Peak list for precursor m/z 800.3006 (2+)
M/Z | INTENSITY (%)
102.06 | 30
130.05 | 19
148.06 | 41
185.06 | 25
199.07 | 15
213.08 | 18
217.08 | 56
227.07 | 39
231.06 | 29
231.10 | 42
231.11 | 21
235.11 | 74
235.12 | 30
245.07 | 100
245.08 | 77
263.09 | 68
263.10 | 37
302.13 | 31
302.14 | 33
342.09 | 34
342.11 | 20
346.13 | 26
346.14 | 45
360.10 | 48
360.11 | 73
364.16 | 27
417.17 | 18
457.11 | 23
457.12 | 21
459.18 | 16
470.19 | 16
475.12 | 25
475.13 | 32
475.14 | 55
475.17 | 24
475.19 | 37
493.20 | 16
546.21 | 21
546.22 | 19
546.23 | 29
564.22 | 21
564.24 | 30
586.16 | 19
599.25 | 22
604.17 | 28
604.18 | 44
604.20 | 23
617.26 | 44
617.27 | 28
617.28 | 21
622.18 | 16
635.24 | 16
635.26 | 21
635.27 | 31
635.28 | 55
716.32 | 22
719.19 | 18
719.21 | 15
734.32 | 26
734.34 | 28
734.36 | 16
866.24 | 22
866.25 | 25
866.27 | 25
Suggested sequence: DFTEAAVDEDDEDE
Conf.: 0.99
Mods: none | Matched intensity: 45% | Cleavages seen: 9 of 13 | Species: Homo sapiens
Explained peaks:
  102.06 Imm-E
  130.05 y1-H2O
  148.06 y1
  235.11 a2
  245.07 y2-H2O
  263.09 y2
  263.10 b2
  302.14 int(TEA)
  342.09 int(DED-H2O)
  346.14 b3-H2O
  360.11 int(DED)
  364.16 b3
  459.18 int(VDED)
  475.13 int(DEDD)
  475.19 b4-H2O
  493.20 b4
  546.22 b5-H2O
  564.22 b5
  604.17 y5-H2O
  617.26 b6-H2O
  622.18 y5
  635.27 b6
  716.32 b7-H2O
  734.34 b7
  866.25 y7

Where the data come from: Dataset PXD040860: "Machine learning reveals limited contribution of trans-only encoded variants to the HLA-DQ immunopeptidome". organism=Homo sapiens. Experimental condition: run type: fraction series; strain: IHW09063; material: HLA-homozygous B lymphoblastoid cells; medium: RPMI with 15% fetal bovine serum and sodium pyruvate; extract: HLA-DQ-bound peptides (SPVL3 antibody affinity eluate); fraction: RP-HPLC fraction 18. The peptides were measured without protease digestion. Note that the instrument was TripleTOF 5600.